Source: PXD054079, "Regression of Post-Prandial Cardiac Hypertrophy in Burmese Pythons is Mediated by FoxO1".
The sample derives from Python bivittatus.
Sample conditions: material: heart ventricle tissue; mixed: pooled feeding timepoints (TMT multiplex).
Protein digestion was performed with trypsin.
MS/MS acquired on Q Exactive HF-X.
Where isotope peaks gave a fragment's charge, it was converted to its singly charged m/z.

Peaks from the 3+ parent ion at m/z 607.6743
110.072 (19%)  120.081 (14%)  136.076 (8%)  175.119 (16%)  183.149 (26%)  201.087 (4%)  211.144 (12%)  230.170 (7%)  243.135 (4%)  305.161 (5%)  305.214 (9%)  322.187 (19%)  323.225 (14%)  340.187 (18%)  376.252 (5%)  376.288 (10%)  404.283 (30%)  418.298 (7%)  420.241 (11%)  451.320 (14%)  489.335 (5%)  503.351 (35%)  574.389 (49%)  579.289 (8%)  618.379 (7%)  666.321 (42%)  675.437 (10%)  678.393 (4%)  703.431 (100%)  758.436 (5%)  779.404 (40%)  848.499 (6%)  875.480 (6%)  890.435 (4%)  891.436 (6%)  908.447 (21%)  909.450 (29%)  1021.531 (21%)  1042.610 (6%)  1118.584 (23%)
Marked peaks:
b4 703.431
b3 574.389
y5 666.321
y6 779.404
b2 503.351
b1 404.283
int. PL-CO 183.149
y9 1118.584
y7 908.447
y8 1021.531
y2 322.187
int. EPL 340.187
y1 175.119
immonium F 120.081
int. PL 211.144
a1 376.288
a4 675.437
whole tag 305.214
y4 579.289
b7 1042.610
y2-NH3 305.161
int. AE 201.087
y7-H2O 890.435
int. LE 243.135
Best match: (+304.21)-VVAEPLELSQEFR
P(correct): 99%
Modified residues: a TMTpro tag on the N-terminus; Formula: C76[13C]7H134N18[15N]2O25; Calculated monoisotopic mass: 1820.0005 Da; Explained intensity: 77%; Bond coverage: 11 of 12; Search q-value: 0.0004; Protein: NADH dehydrogenase [ubiquinone] iron-sulfur protein 3, mitochondrial (NDUFS3, A0A9F2W8B6); Organism: Python bivittatus; Residues the ladder does not order: Q10-E11